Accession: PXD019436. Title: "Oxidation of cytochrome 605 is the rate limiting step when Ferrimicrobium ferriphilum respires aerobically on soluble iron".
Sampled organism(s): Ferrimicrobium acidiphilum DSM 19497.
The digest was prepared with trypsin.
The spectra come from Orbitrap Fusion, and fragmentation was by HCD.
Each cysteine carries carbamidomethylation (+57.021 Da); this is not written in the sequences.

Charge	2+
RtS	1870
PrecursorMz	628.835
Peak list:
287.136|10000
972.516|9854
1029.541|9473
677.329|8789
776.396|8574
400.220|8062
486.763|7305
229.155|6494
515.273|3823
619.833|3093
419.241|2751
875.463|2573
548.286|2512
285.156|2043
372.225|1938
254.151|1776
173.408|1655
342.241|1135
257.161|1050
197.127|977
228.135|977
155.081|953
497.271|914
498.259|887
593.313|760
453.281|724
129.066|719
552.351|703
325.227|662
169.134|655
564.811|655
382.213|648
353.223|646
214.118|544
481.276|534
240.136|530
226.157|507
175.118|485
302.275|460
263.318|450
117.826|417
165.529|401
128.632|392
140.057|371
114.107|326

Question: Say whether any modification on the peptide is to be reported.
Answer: No modification to report.

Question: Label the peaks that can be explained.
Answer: y1 +R (175.118); y3 +PF (419.241); y4 +E (548.286); y5 +E (677.329); y6 +V (776.396); y7 +V (875.463); y8 +P (972.516); y8 2+ (486.763); y9 +G (1029.541); y9 2+ (515.273); y10 2+ +V (564.811); y11 2+ +G (593.313); b2 +AG (129.066); b3 +V (228.135); b4 +G (285.156); b5 +P (382.213); b6 +V (481.276); a4 (257.161); a6 (453.281); precursor-H2O 2+ (619.833); internal-GP (155.081); internal-PV-CO (169.134); internal-PV (197.127); internal-GVG (214.118); internal-VGP (254.151)

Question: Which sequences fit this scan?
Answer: AGVGPVVEEPFR, probability 0.99